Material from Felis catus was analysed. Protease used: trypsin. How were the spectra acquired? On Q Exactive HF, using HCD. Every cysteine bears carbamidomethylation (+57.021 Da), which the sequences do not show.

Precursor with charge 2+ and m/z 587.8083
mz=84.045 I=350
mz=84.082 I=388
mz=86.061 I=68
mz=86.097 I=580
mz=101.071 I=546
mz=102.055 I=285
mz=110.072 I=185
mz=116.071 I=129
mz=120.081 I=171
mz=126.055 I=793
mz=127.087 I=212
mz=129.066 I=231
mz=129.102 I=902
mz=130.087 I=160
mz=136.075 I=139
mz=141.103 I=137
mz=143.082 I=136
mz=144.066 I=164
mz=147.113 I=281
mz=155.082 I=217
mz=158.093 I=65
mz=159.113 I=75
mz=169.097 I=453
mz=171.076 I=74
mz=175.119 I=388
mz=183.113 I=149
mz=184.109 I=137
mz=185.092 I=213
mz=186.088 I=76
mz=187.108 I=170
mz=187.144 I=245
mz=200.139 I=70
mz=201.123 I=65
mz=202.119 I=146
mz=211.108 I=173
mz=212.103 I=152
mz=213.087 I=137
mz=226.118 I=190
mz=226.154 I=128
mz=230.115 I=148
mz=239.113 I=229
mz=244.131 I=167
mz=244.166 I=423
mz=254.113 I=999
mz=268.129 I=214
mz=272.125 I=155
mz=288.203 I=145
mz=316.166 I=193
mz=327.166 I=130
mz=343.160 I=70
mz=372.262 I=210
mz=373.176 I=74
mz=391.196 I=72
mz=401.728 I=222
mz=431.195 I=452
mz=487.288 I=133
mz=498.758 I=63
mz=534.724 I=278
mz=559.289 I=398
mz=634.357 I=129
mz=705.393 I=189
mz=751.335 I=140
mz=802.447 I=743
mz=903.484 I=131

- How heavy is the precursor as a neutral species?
  1173.602 Da = 2 × (m/z − 1.00728).

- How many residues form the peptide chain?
  10 residues long.

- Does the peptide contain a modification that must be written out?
  Yes; acetylation on the N-terminus.

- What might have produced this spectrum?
  - [Acetyl]-TQTPAFDKPK | 0.99

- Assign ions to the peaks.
  147.113,y1 +K
244.166,y2 +P
372.262,y3 +K
487.288,y4 +D
634.357,y5 +F
705.393,y6 +A
802.447,y7 +P
401.728,y7^2
144.066,b1 +[Acetyl]-T
272.125,b2 +Q
373.176,b3 +T
129.102,y1-H2O
130.087,y1-NH3
226.154,y2-H2O
254.113,b2-H2O
116.071,a1
244.131,a2
316.166,PAF internal
327.166,QTP internal
391.196,FDK internal
431.195,PAFD internal
559.289,PAFDK internal
84.045,immonium Q-NH3
84.082,immonium K-NH3
101.071,immonium Q
120.081,immonium F